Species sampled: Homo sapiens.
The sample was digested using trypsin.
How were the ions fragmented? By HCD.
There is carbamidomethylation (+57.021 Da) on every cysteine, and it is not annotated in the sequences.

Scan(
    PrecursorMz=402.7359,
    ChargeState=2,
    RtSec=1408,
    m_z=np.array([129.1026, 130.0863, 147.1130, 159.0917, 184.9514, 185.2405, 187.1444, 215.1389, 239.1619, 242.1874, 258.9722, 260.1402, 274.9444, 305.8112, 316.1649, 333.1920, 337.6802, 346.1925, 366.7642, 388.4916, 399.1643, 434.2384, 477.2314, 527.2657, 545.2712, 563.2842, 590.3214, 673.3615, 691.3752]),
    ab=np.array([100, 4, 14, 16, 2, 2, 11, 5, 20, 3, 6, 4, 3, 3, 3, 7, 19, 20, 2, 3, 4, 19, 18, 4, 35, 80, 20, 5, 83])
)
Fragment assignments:
147.1130 y1+
333.1920 y2+
434.2384 y3+
563.2842 y4+
691.3752 y5+
346.1925 y5++
242.1874 b2+
129.1026 y1-H2O+
130.0863 y1-NH3+
316.1649 y2-NH3+
545.2712 y4-H2O+
673.3615 y5-H2O+
337.6802 y5-NH3++
159.0917 Imm-W
Peptide call: IKETWK (confident, 99%)
Molecular formula: C38H61N9O10
Monoisotopic mass: 803.4541 Da
Cleavages seen: 5 of 5
Protein: Retinoic acid early transcript 1E (RAET1E, Q8TD07)
Precursor neutral mass: 803.457 Da
Stretches of unproven order: none